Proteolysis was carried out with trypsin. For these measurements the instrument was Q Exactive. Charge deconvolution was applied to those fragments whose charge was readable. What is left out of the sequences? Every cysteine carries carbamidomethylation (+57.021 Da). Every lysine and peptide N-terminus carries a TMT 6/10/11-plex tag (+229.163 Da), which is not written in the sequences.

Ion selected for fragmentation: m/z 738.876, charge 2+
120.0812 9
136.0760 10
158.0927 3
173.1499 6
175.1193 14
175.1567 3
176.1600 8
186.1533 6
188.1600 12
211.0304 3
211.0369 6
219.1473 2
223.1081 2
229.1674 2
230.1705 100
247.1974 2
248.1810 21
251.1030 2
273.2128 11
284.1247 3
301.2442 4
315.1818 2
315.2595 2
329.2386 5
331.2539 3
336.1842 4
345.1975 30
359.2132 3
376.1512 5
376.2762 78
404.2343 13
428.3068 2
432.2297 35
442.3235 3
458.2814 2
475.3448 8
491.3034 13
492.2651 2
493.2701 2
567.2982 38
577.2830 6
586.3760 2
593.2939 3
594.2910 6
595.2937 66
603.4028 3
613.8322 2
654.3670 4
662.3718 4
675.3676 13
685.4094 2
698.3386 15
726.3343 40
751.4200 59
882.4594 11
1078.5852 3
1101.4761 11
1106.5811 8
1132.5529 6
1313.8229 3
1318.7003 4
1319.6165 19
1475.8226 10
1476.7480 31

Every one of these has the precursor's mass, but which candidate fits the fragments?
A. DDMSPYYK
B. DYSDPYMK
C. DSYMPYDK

Pick C, DSYMPYDK. The counts of b and y ions that match are 4 for A, 6 for B and 11 for C.

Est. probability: 0.99
Peak assignments: 230.17 [whole tag], 376.28 [y1], 595.29 [b3], 751.42 [y4], 726.33 [b4], 567.30 [a3], 432.23 [b2], 1476.75 [prec], 345.20 [b1], 698.34 [a4], 491.30 [y2], 404.23 [a2], 882.46 [y5], 1101.48 [b7], 136.08 [Imm-Y], 577.28 [b3-H2O], 1132.55 [y7], 376.15 [int(PYD)], 654.37 [y3], 251.10 [int(SY)], 223.11 [int(SY-CO)]